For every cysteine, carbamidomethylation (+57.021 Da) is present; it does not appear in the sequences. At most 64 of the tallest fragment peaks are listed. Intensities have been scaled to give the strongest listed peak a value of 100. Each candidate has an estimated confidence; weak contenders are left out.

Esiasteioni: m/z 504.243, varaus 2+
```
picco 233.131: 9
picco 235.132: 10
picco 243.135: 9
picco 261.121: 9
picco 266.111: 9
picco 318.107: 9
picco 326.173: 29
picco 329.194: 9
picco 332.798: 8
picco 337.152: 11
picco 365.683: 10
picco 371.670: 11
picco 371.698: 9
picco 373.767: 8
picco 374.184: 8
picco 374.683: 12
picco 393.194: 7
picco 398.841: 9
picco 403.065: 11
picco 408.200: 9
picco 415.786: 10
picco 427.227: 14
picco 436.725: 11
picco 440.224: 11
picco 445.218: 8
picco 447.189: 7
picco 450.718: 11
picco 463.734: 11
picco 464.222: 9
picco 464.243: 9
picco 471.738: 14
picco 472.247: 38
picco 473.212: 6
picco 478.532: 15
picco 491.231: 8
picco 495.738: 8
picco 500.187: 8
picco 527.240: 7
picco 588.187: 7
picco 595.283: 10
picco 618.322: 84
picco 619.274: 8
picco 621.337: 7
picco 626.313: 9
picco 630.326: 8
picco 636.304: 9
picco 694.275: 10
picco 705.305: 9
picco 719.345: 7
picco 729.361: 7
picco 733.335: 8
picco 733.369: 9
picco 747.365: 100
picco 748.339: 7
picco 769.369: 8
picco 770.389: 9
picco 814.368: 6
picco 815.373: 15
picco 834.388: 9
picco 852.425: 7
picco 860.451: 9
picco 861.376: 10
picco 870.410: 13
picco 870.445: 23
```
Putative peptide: M(+15.99)LEGEREK [99%]
Elemental formula: C40H70N12O16S
Monoisotopic mass: 1006.4753 Da
Share of listed intensity explained: 38%
Bond coverage: 5 of 7
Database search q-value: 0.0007
Source protein: Chaperone protein ClpB (clpB, Q9A9T4)
Taxon: Caulobacter vibrioides
Neutral mass: 1006.471 Da
Peak labels: 233.131 (a2) | 326.173 (b3-CH4SO) | 374.184 (y6^2+) | 447.189 (b4) | 472.247 (precursor-CH4SO^2+) | 495.738 (precursor-NH3^2+) | 618.322 (y5) | 729.361 (y6-H2O) | 747.365 (y6) | 860.451 (y7) | 861.376 (b7)

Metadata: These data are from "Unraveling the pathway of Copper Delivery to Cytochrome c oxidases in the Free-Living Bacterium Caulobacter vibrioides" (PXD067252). Organism(s): Caulobacter vibrioides NA1000. Sample conditions: strain: NA1000; material: whole cells. The protein sample was treated with trypsin for digestion. The instrument in this experiment was timsTOF Pro.